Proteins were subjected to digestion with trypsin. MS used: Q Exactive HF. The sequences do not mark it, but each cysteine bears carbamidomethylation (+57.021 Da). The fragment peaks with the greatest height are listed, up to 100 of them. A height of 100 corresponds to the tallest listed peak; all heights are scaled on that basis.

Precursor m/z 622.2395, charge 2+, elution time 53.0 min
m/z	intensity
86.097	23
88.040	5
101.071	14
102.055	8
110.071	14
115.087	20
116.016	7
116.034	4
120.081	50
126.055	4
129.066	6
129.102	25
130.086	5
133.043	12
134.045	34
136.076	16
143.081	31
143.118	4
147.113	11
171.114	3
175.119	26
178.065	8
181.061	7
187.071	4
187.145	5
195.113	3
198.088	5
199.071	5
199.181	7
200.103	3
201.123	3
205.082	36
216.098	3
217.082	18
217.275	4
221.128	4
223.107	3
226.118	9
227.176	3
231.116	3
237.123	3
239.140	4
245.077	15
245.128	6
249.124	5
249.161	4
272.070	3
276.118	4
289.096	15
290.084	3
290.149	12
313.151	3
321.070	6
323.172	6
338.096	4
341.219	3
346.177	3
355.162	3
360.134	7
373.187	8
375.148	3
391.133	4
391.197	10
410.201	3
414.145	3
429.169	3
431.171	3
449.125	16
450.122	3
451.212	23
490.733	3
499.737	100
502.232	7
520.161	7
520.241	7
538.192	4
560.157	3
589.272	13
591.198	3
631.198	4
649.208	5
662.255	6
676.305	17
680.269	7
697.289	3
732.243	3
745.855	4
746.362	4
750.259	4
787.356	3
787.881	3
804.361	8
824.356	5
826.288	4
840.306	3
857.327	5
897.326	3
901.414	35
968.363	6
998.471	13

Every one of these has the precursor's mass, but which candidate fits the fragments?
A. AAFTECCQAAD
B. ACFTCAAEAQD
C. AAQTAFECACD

AAFTECCQAAD (A). Matched b and y ions per candidate: 10 for A, 1 for B and 2 for C.

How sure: high
Fragment ions: {"y1": 134.045, "y2": 205.082, "y3": 276.118, "b2": 143.081, "b3": 290.149, "b4": 391.197, "b5": 520.241, "b6": 680.269, "b7": 840.306, "b8": 968.363, "y1-H2O": 116.034, "y2-H2O": 187.071, "b4-H2O": 373.187, "b5-H2O": 502.232, "b6-H2O": 662.255, "a2": 115.087, "CQA internal": 360.134, "CQAA internal": 431.171, "CCQ internal": 449.125, "CCQA internal": 520.161, "FTEC internal": 538.192, "Imm-D": 88.040, "Imm-Q": 101.071, "Imm-E": 102.055, "Imm-F": 120.081, "Imm-C(cam)": 133.043}